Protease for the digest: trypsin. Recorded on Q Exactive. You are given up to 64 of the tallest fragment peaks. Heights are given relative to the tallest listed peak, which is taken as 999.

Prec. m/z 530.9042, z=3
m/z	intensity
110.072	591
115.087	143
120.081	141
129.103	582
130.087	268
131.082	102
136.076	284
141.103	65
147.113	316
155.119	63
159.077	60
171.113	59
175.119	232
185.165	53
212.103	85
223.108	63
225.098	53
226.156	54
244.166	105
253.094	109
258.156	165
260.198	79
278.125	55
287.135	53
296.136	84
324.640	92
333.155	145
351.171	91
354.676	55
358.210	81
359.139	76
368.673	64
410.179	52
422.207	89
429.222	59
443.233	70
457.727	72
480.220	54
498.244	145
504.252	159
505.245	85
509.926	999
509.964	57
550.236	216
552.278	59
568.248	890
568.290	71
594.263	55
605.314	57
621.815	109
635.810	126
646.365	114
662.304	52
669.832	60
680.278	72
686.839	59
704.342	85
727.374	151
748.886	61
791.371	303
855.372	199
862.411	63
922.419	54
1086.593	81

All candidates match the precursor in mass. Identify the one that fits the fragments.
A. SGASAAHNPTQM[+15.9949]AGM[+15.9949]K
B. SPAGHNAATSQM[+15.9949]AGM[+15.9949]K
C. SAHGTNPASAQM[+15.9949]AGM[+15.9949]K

Which one? C, SAHGTNPASAQM[+15.9949]AGM[+15.9949]K.

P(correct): 0.99
Peaks accounted for: 110.072 is imm(H) | 129.103 is y1-H2O | 130.087 is y1-NH3 | 131.082 is a2 | 147.113 is y1 | 159.077 is b2 | 278.125 is b3-H2O | 287.135 is SAQ internal | 296.136 is b3 | 324.640 is b7-NH3 2+ | 333.155 is b7 2+ | 351.171 is y3 | 358.210 is y4-CH4SO | 368.673 is b8 2+ | 410.179 is HGTN internal | 422.207 is y4 | 505.245 is y5-CH4SO | 550.236 is b6-H2O | 568.248 is b6 | 680.278 is y6-NH3 | 704.342 is y7-CH4SO | 791.371 is y8-CH4SO | 855.372 is y8 | 862.411 is y9-CH4SO